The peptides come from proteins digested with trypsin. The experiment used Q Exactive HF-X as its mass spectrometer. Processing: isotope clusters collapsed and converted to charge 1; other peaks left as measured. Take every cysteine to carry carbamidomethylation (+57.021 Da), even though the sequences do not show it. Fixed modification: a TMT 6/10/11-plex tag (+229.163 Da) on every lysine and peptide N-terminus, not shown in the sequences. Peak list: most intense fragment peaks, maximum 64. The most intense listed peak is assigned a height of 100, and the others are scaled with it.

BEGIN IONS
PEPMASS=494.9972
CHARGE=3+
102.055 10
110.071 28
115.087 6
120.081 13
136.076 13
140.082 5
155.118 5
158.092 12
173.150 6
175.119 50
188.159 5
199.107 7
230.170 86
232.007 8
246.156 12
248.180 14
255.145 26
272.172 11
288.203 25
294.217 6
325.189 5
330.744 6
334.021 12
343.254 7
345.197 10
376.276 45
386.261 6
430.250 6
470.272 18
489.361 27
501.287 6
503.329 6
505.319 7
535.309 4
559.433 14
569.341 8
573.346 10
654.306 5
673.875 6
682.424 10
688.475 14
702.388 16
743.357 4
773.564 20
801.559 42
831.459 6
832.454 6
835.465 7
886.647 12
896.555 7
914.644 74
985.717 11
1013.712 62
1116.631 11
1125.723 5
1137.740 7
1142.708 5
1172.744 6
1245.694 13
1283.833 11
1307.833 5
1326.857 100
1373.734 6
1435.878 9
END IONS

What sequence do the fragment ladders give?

The precursor is at m/z 494.9972, its charge is 3+, and its neutral mass is 1481.970 Da.

From a start of water plus a proton (19.018), the y ions read from the C-terminal end:
y1 175.119: +156.101 = R
y2 272.172: +97.053 = P
y4 470.272: +198.100 = a gap that may be P + T (this step gives no order)
y5 569.341: +99.069 = V
y6 682.424: +113.083 = L/I
y8 896.555: +214.131 = a gap that may be L/I + T (this step gives no order)
End of the y ladder to MH+: 586.42 = K(+229.16) with the terminal +229.16

With a proton (1.007) as the starting point, the b ladder from the N-terminus reads:
b2 688.475: +687.468 = a gap that may be K(+229.16) + T, after taking off the terminal +229.16 (this step gives no order)
b3 801.559: +113.084 = L/I
b4 914.644: +113.085 = L/I
b5 1013.712: +99.068 = V

The complement of y 896.555 lies 101.05 from b 688.475: T

Reading, N- to C-terminus: KTLLV{198.100}PR (unresolved stretches are given as masses). Mass does not tell L from I, so L stands for either.

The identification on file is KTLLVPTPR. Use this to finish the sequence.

198.100 Da is PT, whose residues add up to 198.100.
Its calculated mass is 1481.970 Da, and the precursor gives 1481.970.

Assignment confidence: 0.99
Annotation:
230.170,tag ion
914.644,b4
1013.712,b5
175.119,y1
801.559,b3
255.145,y2-NH3
773.564,a3
470.272,y4
559.433,a1
688.475,b2
158.092,y1-NH3
886.647,a4
985.717,a5
272.172,y2
682.424,y6
569.341,y5
896.555,y8
294.217,b1^2+